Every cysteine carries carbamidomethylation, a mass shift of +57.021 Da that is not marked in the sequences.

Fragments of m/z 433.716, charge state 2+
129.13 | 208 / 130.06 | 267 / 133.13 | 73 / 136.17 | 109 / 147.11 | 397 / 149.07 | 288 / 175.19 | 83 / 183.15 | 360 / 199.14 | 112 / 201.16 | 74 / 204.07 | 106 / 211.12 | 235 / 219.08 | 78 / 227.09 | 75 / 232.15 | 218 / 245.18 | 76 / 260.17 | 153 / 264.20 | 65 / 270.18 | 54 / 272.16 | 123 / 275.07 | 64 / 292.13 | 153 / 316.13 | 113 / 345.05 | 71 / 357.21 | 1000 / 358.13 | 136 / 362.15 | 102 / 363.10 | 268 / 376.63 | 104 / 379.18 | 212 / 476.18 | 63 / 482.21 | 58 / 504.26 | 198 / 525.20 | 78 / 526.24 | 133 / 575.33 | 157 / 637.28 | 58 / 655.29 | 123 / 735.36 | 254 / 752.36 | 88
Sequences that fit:
#1 MCAFPIK (0.99)
Modified residues: only the fixed ones; Calculated mass: 865.4190 Da; Explained intensity: 52%; Bond coverage: 6 of 6; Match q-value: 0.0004; Protein match: Hepatocyte growth factor receptor (MET, P08581); Position in protein: 362-368; Taxon: Homo sapiens; Measured neutral mass: 865.417 Da; Specificity: one end was not made by the enzyme
Explained peaks:
- y1-H2O, 129.13
- y1-NH3, 130.06
- y1, 147.11
- y2, 260.17
- a2, 264.20
- b2-NH3, 275.07
- b2, 292.13
- b3-H2O, 345.05
- y3, 357.21
- y3 13C, 358.13
- b3, 363.10
- a4, 482.21
- y4, 504.26
- y5, 575.33
- y6, 735.36

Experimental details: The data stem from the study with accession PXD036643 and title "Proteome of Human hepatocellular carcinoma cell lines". Organism(s): Homo sapiens. Cells lysed in T-PER with sonication, FASP trypsin digestion, high-pH reversed-phase tip fractionation into six fractions; nanoLC C18 80-min gradient on Orbitrap Fusion Lumos, DDA with HCD and ion-trap MS2. Conditions of this sample: run type: fraction series; strain: HCCLM3; material: cultured cells; health: hepatocellular carcinoma; medium: DMEM with 10% fetal bovine serum; extract: whole-cell lysate tryptic peptides, high-pH reversed-phase fractionated; fraction: 4. The digestion used trypsin. Acquired with HCD fragmentation. Expect fragment mass errors of up to 0.5 m/z.